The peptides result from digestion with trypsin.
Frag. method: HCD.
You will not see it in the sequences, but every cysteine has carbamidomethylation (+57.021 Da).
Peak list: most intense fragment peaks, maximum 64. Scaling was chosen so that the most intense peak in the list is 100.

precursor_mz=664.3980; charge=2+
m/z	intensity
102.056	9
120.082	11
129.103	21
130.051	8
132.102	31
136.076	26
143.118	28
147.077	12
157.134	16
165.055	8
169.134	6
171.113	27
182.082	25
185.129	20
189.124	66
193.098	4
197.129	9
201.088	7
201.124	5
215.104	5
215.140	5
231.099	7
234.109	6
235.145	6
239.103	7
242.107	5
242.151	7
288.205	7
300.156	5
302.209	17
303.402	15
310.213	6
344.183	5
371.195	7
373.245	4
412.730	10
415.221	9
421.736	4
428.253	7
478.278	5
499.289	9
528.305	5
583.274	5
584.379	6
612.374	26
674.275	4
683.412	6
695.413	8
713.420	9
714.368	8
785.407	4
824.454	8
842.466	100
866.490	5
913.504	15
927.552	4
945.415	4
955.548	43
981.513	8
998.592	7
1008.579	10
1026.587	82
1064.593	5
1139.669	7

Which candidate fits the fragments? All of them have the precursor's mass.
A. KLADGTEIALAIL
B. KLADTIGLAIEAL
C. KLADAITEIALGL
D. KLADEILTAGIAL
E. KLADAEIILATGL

Answer: C
Looking at matched b and y ions, we get 2 for A, 2 for B, 14 for C, 5 for D and 5 for E.

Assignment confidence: high, 99%
Interpreted peaks:
b_8	842.466
b_10	1026.587
y_2	189.124
b_9	955.548
y_1	132.102
y_2-H2O	171.113
b_6	612.374
LA internal	185.129
y_3	302.209
LA-CO internal	157.134
b_8-H2O++	412.730
b_10-H2O	1008.579
E immonium	102.056
IT-H2O internal	197.129
b_7	713.420
b_5	499.289
AITE internal	415.221
b_7-H2O	695.413
b_8-H2O	824.454
ALG internal	242.151
a_10	998.592
b_11	1139.669
LADA internal	371.195
b_4	428.253
TE internal	231.099
a_6	584.379
ITE internal	344.183
b_9++	478.278
IT internal	215.140
LAD internal	300.156
b_8++	421.736
a_9	927.552
y_4	373.245